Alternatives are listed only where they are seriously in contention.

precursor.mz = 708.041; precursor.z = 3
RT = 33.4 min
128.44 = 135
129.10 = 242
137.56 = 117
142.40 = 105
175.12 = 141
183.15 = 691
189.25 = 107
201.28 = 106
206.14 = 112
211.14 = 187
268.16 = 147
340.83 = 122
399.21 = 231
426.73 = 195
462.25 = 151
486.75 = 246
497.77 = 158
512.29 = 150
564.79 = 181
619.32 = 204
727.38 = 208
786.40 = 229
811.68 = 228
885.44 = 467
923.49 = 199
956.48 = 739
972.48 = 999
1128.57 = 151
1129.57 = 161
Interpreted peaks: {"175.12": "y1 +R", "399.21": "y3 +SH", "512.29": "y4 +I", "727.38": "y6 +SQ", "885.44": "y8 +GT", "972.48": "y9 +S", "486.75": "y9++", "1128.57": "y11 +GV", "564.79": "y11++", "786.40": "y16++", "956.48": "y20++", "211.14": "b2 +PL", "268.16": "b3 +G", "923.49": "b10", "183.15": "a2", "1129.57": "y11 iso1"}
Ranking:
- PLGPSVMGLAAGVSGTSQISHR: 99%
PTMs: none | Elemental formula: C90H152N28O29S | Calculated mass: 2121.1001 Da | Matched intensity: 72% | Bond coverage: 11 of 21 | From protein: APC membrane recruitment protein 1 (AMER1, Q5JTC6) | Position in protein: 658-679 | Precursor neutral mass: 2121.101 Da | Order not fixed by the main ion series: P1-L2, P4-V6, M7-A10, G12-V13, G15-T16, S17-Q18, S20-H21

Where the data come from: The sample is from Homo sapiens. Experimental condition: strain: HEK293; material: cells; extract: anti-FLAG immunoprecipitate; treatment: siRNA targeting FIH. Digestion of the proteins employed trypsin. Fragmentation technique: HCD.